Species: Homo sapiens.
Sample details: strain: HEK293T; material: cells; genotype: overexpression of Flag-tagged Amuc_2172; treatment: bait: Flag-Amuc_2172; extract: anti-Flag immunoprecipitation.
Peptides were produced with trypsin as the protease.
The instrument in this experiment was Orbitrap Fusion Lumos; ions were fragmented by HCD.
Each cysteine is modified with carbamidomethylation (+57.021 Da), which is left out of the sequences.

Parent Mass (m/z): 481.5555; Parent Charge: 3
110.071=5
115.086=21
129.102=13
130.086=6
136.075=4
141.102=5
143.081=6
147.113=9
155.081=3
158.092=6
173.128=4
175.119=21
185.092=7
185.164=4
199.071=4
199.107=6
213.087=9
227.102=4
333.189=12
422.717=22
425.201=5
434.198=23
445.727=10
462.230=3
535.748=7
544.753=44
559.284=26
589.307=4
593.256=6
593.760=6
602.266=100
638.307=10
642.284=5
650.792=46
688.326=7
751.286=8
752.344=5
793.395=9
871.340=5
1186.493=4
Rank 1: AAPDEDREPESAR
Confidence in the match: high, 99%
PTMs: none | Protein: AT-rich interactive domain-containing protein 3A (ARID3A, Q99856) | Order not fixed by the main ion series: E5-D6, S11-A12
Peak assignments:
a2	115.086
b2	143.081
y1-NH3	158.092
y1	175.119
int(PD-CO)	185.092
int(EP-CO)	199.107
int(PD)	213.087
int(EP)	227.102
y3	333.189
y7 2+	422.717
y11 3+	434.198
y4	462.230
y9-H2O 2+	535.748
y9 2+	544.753
y5	559.284
y10-H2O 2+	593.256
y10-H2O 2+ isotope	593.760
y10 2+	602.266
y11-NH3 2+	642.284
y11 2+	650.792
y6	688.326
y10-NH3	1186.493